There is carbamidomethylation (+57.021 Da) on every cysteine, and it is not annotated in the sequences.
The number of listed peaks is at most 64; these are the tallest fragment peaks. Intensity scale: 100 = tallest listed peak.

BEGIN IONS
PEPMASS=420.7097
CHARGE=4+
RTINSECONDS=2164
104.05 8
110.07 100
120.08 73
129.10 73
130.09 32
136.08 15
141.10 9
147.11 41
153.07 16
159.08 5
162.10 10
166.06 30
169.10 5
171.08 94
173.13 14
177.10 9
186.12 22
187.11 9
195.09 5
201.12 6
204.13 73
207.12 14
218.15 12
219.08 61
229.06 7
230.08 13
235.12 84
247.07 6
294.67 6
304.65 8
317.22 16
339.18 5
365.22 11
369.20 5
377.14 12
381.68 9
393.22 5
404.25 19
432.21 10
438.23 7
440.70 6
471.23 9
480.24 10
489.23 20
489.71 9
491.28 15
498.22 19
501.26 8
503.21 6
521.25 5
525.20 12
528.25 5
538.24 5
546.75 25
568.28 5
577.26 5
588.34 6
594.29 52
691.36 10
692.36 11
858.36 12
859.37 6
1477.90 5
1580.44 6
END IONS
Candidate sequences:
#1 PHYGIHGTNDPSSIGK, probability 99%
PTMs: none | Calculated mass: 1678.8063 Da | Mass error: +2.0 ppm | Neutral mass: 1678.810 Da | Order not shown by the fragments: Y3-I5, H6-G7
Peak labels:
imm. H: 110.07
b2: 235.12
y2: 204.13
y1-H2O: 129.10
y1: 147.11
y1-NH3: 130.09
b10++: 546.75
y2-H2O: 186.12
b9++: 489.23
y4: 404.25
y3: 317.22
imm. Y: 136.08
y5: 491.28
int(SI-CO): 173.13
a2: 207.12
int(ND): 230.08
b8++: 432.21
int(HYGI): 471.23
b7++: 381.68
y2-NH3: 187.11
y6++: 294.67
int(SI): 201.12
y6: 588.34
b10-NH3++: 538.24
int(HG): 195.09
b5: 568.28
int(GT): 159.08
y15+++: 528.25

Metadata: Protease for the digest: trypsin. Fragmentation: HCD; instrument: Q Exactive.